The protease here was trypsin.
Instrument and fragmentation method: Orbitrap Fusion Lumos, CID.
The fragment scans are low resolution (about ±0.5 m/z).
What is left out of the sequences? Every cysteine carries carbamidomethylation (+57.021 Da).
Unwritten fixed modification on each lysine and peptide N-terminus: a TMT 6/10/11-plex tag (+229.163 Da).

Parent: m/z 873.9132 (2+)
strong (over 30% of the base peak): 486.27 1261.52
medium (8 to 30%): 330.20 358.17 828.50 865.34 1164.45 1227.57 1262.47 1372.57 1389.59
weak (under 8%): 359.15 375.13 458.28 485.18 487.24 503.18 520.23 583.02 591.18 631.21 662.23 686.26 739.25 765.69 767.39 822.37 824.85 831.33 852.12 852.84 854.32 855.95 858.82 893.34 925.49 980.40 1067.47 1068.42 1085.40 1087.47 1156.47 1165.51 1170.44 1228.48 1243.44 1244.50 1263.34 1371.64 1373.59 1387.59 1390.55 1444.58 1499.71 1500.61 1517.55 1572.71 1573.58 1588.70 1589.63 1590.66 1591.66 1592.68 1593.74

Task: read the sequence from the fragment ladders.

For the precursor at m/z 873.9132 in charge state 2+, the neutral mass is 1745.812 Da.

In the y series, reading runs from the C-terminus and begins at water plus a proton (19.018):
y(n) 520.23: +501.21 = a gap (residues unknown)
y(n) 591.18: +70.95 = A
y(n) 662.23: +71.05 = A
y(n) 822.37: +160.14 = C(+57.02)
y(n) 893.34: +70.97 = A
y(n) 980.40: +87.06 = S
y(n) 1164.45: +184.05 = tentatively A + L/I, or P + S, order unknown
y(n) 1261.52: +97.07 = P
y(n) 1389.59: +128.07 = Q
Going from the last y ion to the whole peptide (MH+): 357.23 = Q with the terminal +229.16

b series, read from the N-terminus, starting from a proton (1.007):
b1 358.17: +357.16 = Q with the terminal +229.16
b2 486.27: +128.10 = Q
b(n) 767.39: +281.12 = a gap (residues unknown)
b(n) 854.32: +86.93 = S
b(n) 925.49: +71.17 = A
b(n) 1085.40: +159.91 = C(+57.02)
b(n) 1156.47: +71.07 = A
b(n) 1227.57: +71.10 = A
b(n) 1387.59: +160.02 = C(+57.02)
b(n) 1444.58: +56.99 = G
b(n) 1572.71: +128.13 = Q
Delta mass, final b ion to full peptide (MH+ minus water): 156.10 = R

So far the sequence reads QQP[gap 184.05]SACAACGQR, with masses in place of the unread parts.

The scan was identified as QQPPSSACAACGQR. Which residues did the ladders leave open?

PS accounts for the 184.05 gap (calc. 184.085).
Its calculated mass is 1745.814 Da, and the precursor gives 1745.812.

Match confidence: 99%
Annotated peaks:
a1: 330.20
b1: 358.17
b1 M+1: 359.15
a2: 458.28
b2: 486.27
b2 M+1: 487.24
y4-NH3: 503.18
y4: 520.23
y5: 591.18
y12 2+: 631.21
y6: 662.23
y13-H2O 2+: 686.26
b5: 767.39
y7: 822.37
b6: 854.32
y8: 893.34
b7: 925.49
y9: 980.40
b8: 1085.40
b9: 1156.47
y11: 1164.45
y11 M+1: 1165.51
b10: 1227.57
b10 M+1: 1228.48
y12-H2O: 1243.44
y12-NH3: 1244.50
y12: 1261.52
y12 M+1: 1262.47
y13-H2O: 1371.64
y13-NH3: 1372.57
y13-NH3 M+1: 1373.59
b11: 1387.59
y13: 1389.59
y13 M+1: 1390.55
b12: 1444.58
b13: 1572.71
b13 M+1: 1573.58